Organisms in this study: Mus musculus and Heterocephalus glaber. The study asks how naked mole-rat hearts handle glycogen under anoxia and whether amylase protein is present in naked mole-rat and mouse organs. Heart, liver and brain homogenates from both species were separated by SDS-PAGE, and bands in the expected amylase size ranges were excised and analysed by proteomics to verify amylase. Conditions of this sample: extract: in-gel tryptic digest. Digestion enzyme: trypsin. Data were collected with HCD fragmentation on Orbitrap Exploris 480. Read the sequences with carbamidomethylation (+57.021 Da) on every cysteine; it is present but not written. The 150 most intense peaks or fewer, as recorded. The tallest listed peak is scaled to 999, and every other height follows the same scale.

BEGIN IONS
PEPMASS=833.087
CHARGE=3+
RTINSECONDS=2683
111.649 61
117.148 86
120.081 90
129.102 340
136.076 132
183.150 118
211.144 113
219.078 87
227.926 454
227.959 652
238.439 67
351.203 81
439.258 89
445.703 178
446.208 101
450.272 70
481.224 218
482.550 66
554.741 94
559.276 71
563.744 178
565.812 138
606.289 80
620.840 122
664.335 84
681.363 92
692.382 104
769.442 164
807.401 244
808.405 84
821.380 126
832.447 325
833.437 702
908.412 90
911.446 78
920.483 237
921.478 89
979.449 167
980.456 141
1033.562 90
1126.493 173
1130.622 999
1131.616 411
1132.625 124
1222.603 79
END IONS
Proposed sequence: DSFKAGGSASAM(ox)LQPLLDNQVGFK (99%)
Mods: oxidation on M12
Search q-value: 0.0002
Annotation: 120.081 F immonium; 129.102 y1-H2O; 183.150 PL-CO internal; 211.144 PL internal; 219.078 AM(ox) internal; 351.203 y3; 439.258 PLLD internal; 445.703 b10-H2O++; 446.208 b10-H2O++ M+1; 450.272 y4; 481.224 b11-H2O++; 554.741 b12-H2O++; 563.744 b12++; 565.812 y10++; 606.289 b6; 620.840 y11-H2O++; 807.401 y7; 808.405 y7 M+1; 821.380 b9; 908.412 b10; 920.483 y8; 921.478 y8 M+1; 979.449 b11; 980.456 b11 M+1; 1033.562 y9; 1126.493 b12; 1130.622 y10; 1131.616 y10 M+1; 1132.625 y10 M+2